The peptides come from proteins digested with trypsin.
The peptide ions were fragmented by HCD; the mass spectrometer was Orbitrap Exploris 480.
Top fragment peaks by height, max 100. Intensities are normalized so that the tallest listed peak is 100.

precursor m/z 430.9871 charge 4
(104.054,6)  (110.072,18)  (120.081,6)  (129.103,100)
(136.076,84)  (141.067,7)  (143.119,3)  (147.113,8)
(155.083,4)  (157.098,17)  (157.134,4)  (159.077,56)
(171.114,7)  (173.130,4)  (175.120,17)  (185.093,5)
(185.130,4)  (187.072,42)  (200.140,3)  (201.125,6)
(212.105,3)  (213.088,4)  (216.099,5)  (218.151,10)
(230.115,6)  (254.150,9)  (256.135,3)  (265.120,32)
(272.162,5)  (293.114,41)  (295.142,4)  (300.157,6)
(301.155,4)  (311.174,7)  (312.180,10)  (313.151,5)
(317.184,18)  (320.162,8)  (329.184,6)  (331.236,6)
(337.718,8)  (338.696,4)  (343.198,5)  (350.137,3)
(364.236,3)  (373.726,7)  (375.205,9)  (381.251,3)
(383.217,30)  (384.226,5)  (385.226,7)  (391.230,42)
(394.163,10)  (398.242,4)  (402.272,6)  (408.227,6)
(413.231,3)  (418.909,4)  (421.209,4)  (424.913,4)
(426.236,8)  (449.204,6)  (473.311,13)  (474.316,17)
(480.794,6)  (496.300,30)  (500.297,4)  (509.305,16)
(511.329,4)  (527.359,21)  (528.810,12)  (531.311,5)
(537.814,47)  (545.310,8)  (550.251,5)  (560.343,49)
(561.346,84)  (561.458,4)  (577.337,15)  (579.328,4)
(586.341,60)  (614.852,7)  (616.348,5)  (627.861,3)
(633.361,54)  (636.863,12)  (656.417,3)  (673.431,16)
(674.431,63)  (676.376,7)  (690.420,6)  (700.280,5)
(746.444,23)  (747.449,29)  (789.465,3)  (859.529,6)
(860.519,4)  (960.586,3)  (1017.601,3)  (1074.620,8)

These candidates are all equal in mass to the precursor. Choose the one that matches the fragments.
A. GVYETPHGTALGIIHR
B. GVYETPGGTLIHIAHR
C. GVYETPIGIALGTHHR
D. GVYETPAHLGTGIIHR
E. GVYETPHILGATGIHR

Answer: B

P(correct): 99%
Labelled peaks: 175.120 -> y1 | 312.180 -> y2 | 383.217 -> y3 | 496.300 -> y4 | 633.361 -> y5 | 317.184 -> y5^2+ | 746.444 -> y6 | 373.726 -> y6^2+ | 859.529 -> y7 | 960.586 -> y8 | 480.794 -> y8^2+ | 1017.601 -> y9 | 509.305 -> y9^2+ | 1074.620 -> y10 | 537.814 -> y10^2+ | 586.341 -> y11^2+ | 391.230 -> y11^3+ | 636.863 -> y12^2+ | 424.913 -> y12^3+ | 157.098 -> b2 | 320.162 -> b3 | 449.204 -> b4 | 550.251 -> b5 | 500.297 -> y9-H2O^2+ | 528.810 -> y10-H2O^2+ | 577.337 -> y11-H2O^2+ | 627.861 -> y12-H2O^2+ | 129.103 -> a2 | 421.209 -> a4 | 141.067 -> internal GT-H2O | 155.083 -> internal PG | 157.134 -> internal IA-CO | 159.077 -> internal GT | 185.130 -> internal IA | 212.105 -> internal PGG | 216.099 -> internal GGT | 254.150 -> internal GTL-H2O | 265.120 -> internal YE-CO | 272.162 -> internal GTL | 293.114 -> internal YE | 313.151 -> internal TPGG | 329.184 -> internal GGTL | 364.236 -> internal LIH | 394.163 -> internal YET | 426.236 -> internal PGGTL | 110.072 -> imm(H) | 136.076 -> imm(Y)
Apparently also in the isolation window: DALSAALAK/2 at m/z 430.25, with 147.113 -> y1 | 187.072 -> b2 | 218.151 -> y2 | 300.157 -> b3 | 331.236 -> y3 | 402.272 -> y4 | 473.311 -> y5 | 560.343 -> y6 | 673.431 -> y7